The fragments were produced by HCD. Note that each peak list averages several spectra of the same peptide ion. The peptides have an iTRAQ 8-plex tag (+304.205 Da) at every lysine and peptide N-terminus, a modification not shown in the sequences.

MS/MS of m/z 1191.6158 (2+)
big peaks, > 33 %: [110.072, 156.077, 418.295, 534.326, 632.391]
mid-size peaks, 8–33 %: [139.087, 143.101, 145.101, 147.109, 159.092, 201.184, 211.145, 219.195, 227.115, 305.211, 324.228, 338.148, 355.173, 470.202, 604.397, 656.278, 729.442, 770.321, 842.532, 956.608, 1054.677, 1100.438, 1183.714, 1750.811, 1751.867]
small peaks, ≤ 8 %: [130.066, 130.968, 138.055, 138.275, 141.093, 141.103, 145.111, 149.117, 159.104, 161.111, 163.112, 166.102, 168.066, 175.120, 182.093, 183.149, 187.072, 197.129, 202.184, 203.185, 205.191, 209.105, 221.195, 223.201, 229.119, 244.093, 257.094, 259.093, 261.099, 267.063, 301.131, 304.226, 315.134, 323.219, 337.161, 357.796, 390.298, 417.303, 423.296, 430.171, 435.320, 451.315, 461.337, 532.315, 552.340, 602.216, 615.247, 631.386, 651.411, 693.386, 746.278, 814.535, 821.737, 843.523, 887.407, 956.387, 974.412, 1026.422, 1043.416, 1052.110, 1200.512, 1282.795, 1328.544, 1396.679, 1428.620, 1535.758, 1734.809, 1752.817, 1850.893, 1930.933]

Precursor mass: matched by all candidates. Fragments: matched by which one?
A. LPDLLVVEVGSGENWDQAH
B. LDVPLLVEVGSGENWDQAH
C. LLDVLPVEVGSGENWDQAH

B.

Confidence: 0.99
Peak labels: 110.072: imm. H; 156.077: y1; 159.092: imm. W; 183.149: internal PL-CO; 187.072: internal GE; 197.129: internal VP; 209.105: y2-H2O; 211.145: internal PL; 227.115: y2; 229.119: internal VE; 244.093: internal EN; 301.131: internal NW; 305.211: tag ion; 315.134: internal DQA; 324.228: internal PLL; 337.161: y3-H2O; 338.148: y3-NH3; 355.173: y3; 390.298: a1; 418.295: b1; 423.296: internal VPLL; 430.171: internal ENW; 470.202: y4; 552.340: internal PLLVE; 604.397: a3; 632.391: b3; 651.411: internal PLLVEV; 656.278: y5; 729.442: b4; 770.321: y6; 814.535: a5; 842.532: b5; 843.523: b5 iso1; 956.387: y8; 1043.416: y9; 1054.677: b7; 1100.438: y10; 1183.714: b8; 1282.795: b9; 1328.544: y12; 1750.811: y16